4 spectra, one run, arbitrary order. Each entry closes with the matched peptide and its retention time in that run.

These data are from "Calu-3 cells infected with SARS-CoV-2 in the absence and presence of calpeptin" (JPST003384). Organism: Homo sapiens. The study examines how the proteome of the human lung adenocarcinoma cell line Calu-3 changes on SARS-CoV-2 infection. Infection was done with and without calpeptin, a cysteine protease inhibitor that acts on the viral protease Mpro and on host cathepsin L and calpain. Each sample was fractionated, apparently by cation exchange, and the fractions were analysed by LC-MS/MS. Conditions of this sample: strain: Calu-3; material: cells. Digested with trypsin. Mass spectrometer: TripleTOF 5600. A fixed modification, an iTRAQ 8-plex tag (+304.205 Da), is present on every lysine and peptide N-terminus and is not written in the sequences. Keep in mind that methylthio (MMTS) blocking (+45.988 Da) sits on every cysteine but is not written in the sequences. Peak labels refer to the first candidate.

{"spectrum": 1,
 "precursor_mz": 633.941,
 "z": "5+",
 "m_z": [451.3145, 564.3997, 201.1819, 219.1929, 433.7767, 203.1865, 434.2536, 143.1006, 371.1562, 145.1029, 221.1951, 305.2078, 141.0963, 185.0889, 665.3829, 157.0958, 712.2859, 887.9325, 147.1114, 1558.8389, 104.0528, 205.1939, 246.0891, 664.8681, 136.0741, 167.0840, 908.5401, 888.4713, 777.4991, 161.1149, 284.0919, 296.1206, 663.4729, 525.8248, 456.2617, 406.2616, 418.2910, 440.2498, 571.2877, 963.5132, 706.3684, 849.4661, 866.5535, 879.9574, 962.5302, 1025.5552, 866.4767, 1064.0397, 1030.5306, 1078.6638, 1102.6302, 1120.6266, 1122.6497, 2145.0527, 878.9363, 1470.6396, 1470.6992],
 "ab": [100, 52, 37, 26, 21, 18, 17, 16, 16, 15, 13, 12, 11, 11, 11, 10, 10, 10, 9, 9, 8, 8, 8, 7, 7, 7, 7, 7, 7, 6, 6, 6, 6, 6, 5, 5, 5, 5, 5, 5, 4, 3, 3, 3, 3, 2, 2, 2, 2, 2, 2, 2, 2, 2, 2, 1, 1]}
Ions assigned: y1 +K = 451.3145 | y2 +L = 564.3997 | y3 +V = 663.4729 | y4 +N = 777.4991 | y5 +M = 908.5401 | y7 +GL = 1078.6638 | b1 +E = 434.2536 | b2 +K = 866.5535 | b2(2+) = 433.7767 | b4(2+) +PS = 525.8248 | b6(2+) +YD = 664.8681 | b8 +TE = 1558.8389 | b14 = 2145.0527 | b10-H2O(2+) = 878.9363 | b14-H2O(2+) = 1064.0397 | a1 = 406.2616 | int MN = 246.0891 | int PSEG = 371.1562 | imm M = 104.0528 | imm Y = 136.0741
Suggested sequence: EKPSYDTETDPSEGLMNVLK
Match confidence: confident
tR = 45.3 min

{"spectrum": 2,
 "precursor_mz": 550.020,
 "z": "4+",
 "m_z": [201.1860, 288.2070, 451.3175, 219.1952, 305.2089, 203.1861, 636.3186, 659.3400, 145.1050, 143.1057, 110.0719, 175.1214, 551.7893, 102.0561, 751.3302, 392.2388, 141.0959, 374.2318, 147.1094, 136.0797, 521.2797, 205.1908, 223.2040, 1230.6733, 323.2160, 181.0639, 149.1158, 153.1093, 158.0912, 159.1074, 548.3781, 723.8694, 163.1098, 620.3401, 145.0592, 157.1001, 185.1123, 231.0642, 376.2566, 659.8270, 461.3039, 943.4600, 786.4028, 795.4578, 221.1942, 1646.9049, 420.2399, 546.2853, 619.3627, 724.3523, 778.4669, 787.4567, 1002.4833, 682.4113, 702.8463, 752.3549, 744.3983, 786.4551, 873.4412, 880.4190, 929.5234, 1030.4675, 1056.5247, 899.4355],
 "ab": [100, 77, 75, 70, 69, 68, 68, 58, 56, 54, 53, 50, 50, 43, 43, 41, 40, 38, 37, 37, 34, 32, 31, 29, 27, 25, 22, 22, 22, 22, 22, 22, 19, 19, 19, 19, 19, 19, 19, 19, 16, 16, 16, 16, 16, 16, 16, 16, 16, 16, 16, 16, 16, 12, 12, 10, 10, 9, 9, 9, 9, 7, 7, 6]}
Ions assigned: y1 +R = 175.1214 | y2 +L = 288.2070 | y4 +EE = 546.2853 | y9(2+) = 551.7893 | y12(2+) +SGA = 659.3400 | y13(2+) +E = 723.8694 | b1 +S = 392.2388 | b2 +E = 521.2797 | b3 +D = 636.3186 | b4 +D = 751.3302 | y1-NH3 = 158.0912 | y6-NH3 = 786.4028 | imm E = 102.0561 | intact tag = 305.2089
Suggested sequence: SEDDESGAGELTREELR
Match confidence: confident
tR = 32.6 min

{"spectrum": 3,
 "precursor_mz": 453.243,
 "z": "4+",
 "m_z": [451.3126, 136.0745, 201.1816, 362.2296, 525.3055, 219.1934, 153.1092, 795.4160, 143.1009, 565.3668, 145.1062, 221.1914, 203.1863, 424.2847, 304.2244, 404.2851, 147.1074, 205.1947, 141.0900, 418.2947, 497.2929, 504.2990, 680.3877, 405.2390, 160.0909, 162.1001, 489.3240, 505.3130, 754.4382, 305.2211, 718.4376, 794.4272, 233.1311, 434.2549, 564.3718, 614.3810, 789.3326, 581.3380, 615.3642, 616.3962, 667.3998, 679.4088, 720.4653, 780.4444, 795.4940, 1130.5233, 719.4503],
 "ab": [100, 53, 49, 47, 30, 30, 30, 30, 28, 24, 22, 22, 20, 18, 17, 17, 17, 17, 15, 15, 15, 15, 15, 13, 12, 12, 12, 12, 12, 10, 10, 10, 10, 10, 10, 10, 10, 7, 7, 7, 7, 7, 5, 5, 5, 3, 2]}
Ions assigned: y1 +K = 451.3126 | y3 +SE = 667.3998 | y4 +S = 754.4382 | b2 +FL = 565.3668 | b3 +D = 680.3877 | b4 +N = 794.4272 | a1 = 424.2847
Suggested sequence: FLDNFDSSEK
Match confidence: confident
tR = 44.9 min

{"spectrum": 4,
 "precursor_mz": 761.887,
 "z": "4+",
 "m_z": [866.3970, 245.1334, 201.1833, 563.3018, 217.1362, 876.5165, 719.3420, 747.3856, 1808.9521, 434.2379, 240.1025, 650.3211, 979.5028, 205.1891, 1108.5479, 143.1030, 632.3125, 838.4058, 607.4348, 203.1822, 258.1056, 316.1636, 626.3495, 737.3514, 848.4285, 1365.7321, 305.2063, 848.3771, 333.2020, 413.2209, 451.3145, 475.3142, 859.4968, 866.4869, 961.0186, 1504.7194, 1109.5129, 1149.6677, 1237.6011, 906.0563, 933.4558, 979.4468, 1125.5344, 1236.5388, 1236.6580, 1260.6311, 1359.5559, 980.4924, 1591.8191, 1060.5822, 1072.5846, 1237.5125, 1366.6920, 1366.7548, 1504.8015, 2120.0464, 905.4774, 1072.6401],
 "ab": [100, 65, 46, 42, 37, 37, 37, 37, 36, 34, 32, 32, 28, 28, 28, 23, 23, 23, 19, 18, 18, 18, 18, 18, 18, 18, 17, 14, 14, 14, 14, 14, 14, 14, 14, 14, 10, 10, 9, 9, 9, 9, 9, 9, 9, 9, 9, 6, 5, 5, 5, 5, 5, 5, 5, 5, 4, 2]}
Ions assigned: y1 +K = 451.3145 | y5 = 876.5165 | y8 +SSV = 1149.6677 | y10 +DT = 1365.7321 | y11(2+) +Q = 747.3856 | y14 +PFA = 1808.9521 | b2 +EE = 563.3018 | b3 +S = 650.3211 | b4 +S = 737.3514 | b5 +E = 866.3970 | b6 +L = 979.5028 | b7 +E = 1108.5479 | y5-NH3 = 859.4968 | b3-H2O = 632.3125 | b4-H2O = 719.3420 | b5-H2O = 848.3771 | a5 = 838.4058 | int PFA = 316.1636
Suggested sequence: EESSELEQPFAQDTSSVGPDRK
Match confidence: confident
tR = 38.1 min